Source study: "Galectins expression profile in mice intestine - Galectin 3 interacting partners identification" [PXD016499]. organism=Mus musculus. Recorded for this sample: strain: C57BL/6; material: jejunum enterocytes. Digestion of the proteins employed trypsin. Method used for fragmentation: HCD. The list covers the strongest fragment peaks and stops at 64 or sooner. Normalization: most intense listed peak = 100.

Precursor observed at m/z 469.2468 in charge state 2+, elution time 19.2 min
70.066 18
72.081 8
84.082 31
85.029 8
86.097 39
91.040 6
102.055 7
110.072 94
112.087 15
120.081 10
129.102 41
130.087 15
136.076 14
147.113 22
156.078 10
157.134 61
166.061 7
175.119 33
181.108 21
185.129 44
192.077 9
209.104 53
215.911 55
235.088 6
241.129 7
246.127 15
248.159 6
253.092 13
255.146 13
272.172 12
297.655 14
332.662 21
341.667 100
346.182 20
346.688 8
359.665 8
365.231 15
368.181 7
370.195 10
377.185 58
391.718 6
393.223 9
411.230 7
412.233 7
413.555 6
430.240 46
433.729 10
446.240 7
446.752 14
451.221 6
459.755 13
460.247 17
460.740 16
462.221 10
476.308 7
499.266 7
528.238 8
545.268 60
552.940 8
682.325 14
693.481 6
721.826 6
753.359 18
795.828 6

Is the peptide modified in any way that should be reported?
Yes; deamidation on N5.

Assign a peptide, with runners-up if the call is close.
ALAHN(deam)GTPR (99%)

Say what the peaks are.
imm P = 70.066, imm L/I = 86.097, imm H = 110.072, imm R-NH3 = 112.087, a2 = 157.134, y1 = 175.119, int(AH-CO) = 181.108, b2 = 185.129, int(AH) = 209.104, int(HN(deam)) = 253.092, y2-NH3 = 255.146, y2 = 272.172, y6-H2O(2+) = 332.662, y6(2+) = 341.667, a4 = 365.231, y7-H2O(2+) = 368.181, y7(2+) = 377.185, b4 = 393.223, y4-H2O = 412.233, y4 = 430.240, y8(2+) = 433.729, precursor-H2O(2+) = 460.247, y5-NH3 = 528.238, y5 = 545.268, y6 = 682.325, y7 = 753.359

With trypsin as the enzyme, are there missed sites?
Missed sites: 0.

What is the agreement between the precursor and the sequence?
The m/z calculates to 469.2461, so the error is +1.4 ppm.

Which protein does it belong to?
Ras-related GTP-binding protein C (Rragc, Q99K70), residues 387 to 395.

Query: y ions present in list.
y1, y2, y4, y5, y6, y7 and y8.